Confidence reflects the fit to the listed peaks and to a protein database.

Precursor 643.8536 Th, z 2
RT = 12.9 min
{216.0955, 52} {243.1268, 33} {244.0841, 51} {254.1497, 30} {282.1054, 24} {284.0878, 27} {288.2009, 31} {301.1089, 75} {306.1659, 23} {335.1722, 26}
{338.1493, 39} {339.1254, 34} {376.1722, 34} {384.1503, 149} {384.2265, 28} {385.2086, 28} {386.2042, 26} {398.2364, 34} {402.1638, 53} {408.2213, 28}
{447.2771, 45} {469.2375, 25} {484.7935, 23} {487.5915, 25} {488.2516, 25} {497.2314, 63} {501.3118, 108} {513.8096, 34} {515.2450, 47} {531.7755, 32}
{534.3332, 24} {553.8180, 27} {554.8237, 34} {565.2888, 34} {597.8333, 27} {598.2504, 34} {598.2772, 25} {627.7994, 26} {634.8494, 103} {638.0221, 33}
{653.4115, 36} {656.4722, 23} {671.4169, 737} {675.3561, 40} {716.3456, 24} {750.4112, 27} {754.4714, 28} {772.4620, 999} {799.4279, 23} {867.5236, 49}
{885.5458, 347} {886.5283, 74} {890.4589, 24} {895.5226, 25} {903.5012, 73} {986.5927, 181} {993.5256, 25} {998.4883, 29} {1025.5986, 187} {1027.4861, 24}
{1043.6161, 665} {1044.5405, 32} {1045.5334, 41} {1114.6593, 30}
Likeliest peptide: (cam)-DAGTITGLNVLR
Reliability: leaning
Not ruled out: D(cam)AGTITGLNVLR [doubtful]
The site of the modification is ambiguous.
Precursor neutral mass: 1285.693 Da
Annotation under the best match: y7 = 772.46, y6 = 671.42, y10 = 1043.62, y8 = 885.55, y10-H2O = 1025.60, y9 = 986.59, b4-H2O = 384.15, y4 = 501.31, precursor-H2O(2+) = 634.85, b3 = 301.11, b5-H2O = 497.23, b4 = 402.16, a2 = 216.10, b5 = 515.25, y2 = 288.20, y11 = 1114.66, int TGLN = 386.20, b6-H2O = 598.28, y9-H2O(2+) = 484.79

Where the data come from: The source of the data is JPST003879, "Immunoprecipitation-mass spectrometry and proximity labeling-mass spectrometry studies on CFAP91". The biological source of the sample is Mus musculus. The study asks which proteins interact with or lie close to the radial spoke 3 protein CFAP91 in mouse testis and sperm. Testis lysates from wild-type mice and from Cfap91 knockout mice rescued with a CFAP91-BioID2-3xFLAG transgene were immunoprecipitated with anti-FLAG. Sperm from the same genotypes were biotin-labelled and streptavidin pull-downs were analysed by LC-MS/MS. Conditions of this sample: method: nanoLC-MS/MS, timsTOF Pro. The proteins had been digested by trypsin.